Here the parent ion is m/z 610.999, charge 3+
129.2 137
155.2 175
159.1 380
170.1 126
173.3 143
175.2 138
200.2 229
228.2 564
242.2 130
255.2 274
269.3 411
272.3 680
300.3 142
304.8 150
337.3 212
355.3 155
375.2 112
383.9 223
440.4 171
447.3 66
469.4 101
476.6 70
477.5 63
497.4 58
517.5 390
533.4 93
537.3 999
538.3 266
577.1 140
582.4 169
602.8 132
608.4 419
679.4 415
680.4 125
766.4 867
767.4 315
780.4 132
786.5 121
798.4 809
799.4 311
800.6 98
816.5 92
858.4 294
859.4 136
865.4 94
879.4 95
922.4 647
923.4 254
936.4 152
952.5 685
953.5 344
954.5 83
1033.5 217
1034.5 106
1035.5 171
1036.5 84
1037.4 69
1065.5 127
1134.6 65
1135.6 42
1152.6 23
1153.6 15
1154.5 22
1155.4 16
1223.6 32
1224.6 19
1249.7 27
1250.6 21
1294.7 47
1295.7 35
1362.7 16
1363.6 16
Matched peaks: 175.2 y1 +R, 537.3 y4 +PHQ, 269.3 y4++, 608.4 y5 +A, 304.8 y5++, 679.4 y6 +A, 766.4 y7 +S, 383.9 y7++, 879.4 y8 +L, 936.4 y9 +G, 1033.5 y10 +P, 517.5 y10++, 1249.7 y12 +SE, 1362.7 y13 +I, 228.2 b2 +[Carbamyl]-AL, 582.4 b5 +LQI, 798.4 b7 +SE, 952.5 b9 +PG, 476.6 b9++, 1065.5 b10 +L, 533.4 b10++, 1152.6 b11 +S, 577.1 b11++, 1223.6 b12 +A, 1294.7 b13 +A, 780.4 b7-H2O, 1134.6 b11-H2O, 200.2 a2, 440.4 y8++ or y3, 538.3 y4 13C, 680.4 y6 13C, 767.4 y7 13C, 799.4 b7 13C, 953.5 b9 13C, 1034.5 y10 13C, 1153.6 b11 13C, 1224.6 b12 13C, 1250.6 y12 13C, 1295.7 b13 13C, 1363.6 y13 13C
Suggested sequence: [Carbamyl]-ALLQISEPGLSAAPHQR
Probability: 85%
Chemical formula: C79H131N25O25
Theoretical neutral mass: 1829.9748 Da
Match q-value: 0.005
Measured neutral mass: 1829.975 Da
Residues the ladder does not order: A1-L2, L3-Q4, S6-E7, P14-Q16

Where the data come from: Proteins were subjected to digestion with trypsin. Instrument: Orbitrap Fusion, HCD. The fragment scans are low resolution (about ±0.5 m/z).